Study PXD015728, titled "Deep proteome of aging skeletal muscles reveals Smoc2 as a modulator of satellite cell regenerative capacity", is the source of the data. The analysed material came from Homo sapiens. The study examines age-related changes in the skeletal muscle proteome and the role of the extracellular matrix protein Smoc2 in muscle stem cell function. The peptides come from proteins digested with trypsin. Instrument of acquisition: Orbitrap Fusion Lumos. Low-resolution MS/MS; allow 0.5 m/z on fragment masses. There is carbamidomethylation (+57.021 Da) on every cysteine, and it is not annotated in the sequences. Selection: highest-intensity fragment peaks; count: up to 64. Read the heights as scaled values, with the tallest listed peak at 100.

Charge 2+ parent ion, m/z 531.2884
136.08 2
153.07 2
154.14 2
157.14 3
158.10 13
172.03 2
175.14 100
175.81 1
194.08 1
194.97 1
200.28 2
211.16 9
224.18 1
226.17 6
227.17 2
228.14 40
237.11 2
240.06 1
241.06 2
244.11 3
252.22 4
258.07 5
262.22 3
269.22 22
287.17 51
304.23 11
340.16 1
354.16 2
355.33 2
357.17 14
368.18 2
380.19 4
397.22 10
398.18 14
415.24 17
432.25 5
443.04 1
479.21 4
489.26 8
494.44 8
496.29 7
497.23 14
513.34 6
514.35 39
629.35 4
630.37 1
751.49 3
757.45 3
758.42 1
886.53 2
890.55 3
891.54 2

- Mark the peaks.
  158.10,y1-NH3 or b2-NH3
175.14,y1 or b2
287.17,y4++ or y2-NH3
304.23,y2 or b3
415.24,b4-NH3
432.25,b4
489.26,b5

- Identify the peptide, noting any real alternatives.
  - SSEKGLRER | firm, 98%

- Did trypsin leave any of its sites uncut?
  The chain stayed uncut after K4 and R7, which makes 2.